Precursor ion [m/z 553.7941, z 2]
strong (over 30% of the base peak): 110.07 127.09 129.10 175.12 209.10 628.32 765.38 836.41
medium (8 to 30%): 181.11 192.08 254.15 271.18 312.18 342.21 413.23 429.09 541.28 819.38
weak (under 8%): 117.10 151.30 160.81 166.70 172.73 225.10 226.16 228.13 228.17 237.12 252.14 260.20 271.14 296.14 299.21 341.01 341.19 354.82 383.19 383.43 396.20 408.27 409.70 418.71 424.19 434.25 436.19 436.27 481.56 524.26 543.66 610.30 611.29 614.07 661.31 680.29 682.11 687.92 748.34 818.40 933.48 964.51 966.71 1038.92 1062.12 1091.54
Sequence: (+43.01)-VKAHSQTHR
Posterior probability: 0.99
PTMs: carbamylation on the N-terminus; Molecular formula: C45H75N19O14; Precursor mass error: -0.4 ppm; Intensity explained: 68%; Stretches of unproven order: none
Peak labels:
mz,ion
110.07,imm(H)
175.12,y1
181.11,int. AH-CO
209.10,int. AH
225.10,int. HS
254.15,b2-NH3
271.18,b2
296.14,int. AHS
312.18,y2
342.21,b3
383.19,y6^2+
396.20,y3-NH3
409.70,y7-H2O^2+
413.23,y3
418.71,y7^2+
424.19,int. AHSQ
524.26,y4-NH3
541.28,y4
610.30,y5-H2O
611.29,y5-NH3
628.32,y5
765.38,y6
818.40,y7-H2O
819.38,y7-NH3
836.41,y7
964.51,y8

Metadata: Source species: Homo sapiens. Conditions of this sample: clinical group: histologically normal; time: adult; material: platelets; extract: SDS-PAGE gel protein fractionation; method: gel fractionation, LTQ Orbitrap Velos; fraction: 24. Fragmentation = HCD.